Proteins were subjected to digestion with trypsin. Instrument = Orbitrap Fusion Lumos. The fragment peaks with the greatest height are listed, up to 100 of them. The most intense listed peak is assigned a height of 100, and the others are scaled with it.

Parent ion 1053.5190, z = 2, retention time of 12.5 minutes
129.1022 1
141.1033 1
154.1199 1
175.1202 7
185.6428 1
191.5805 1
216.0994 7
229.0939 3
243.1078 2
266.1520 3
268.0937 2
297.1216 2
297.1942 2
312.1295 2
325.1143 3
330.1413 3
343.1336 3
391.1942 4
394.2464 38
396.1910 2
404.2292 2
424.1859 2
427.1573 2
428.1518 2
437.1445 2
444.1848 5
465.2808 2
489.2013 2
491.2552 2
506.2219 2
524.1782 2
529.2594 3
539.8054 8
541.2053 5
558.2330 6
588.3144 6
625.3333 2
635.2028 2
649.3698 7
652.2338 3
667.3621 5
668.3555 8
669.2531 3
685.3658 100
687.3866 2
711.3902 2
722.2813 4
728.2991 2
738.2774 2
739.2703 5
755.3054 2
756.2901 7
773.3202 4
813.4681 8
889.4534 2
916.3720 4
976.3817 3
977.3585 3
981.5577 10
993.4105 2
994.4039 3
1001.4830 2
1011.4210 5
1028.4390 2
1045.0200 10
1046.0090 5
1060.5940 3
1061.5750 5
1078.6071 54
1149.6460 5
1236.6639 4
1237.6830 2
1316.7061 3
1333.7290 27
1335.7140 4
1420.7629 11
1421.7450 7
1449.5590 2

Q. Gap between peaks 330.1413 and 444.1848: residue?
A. Taking the difference yields 114.0435, in agreement with asparagine (N), residue mass 114.0429.

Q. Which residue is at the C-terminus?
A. It is arginine (R).

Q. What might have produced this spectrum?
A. NTNNNQSPSAPPAKPPSTQR
Chance of being right: 0.99
Other possibilities: none found

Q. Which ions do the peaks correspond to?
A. [(175.12, "y1"), (404.23, "y3"), (491.26, "y4"), (588.31, "y5"), (685.37, "y6"), (813.47, "y7"), (981.56, "y9"), (1078.61, "y10"), (539.81, "y10(2+)"), (1149.65, "y11"), (1236.66, "y12"), (1333.73, "y13"), (667.36, "y13(2+)"), (1420.76, "y14"), (216.10, "b2"), (330.14, "b3"), (444.18, "b4"), (558.23, "b5"), (773.32, "b7"), (1028.44, "b10"), (1060.59, "y10-H2O"), (1061.58, "y10-NH3"), (1316.71, "y13-NH3"), (312.13, "b3-H2O"), (427.16, "b4-NH3"), (541.21, "b5-NH3"), (669.25, "b6-NH3"), (755.31, "b7-H2O"), (756.29, "b7-NH3"), (1011.42, "b10-NH3"), (1045.02, "precursor-NH3(2+)"), (229.09, "internal NN"), (243.11, "internal NQ"), (266.15, "internal APP"), (297.19, "internal PAK"), (394.25, "internal PPAK")]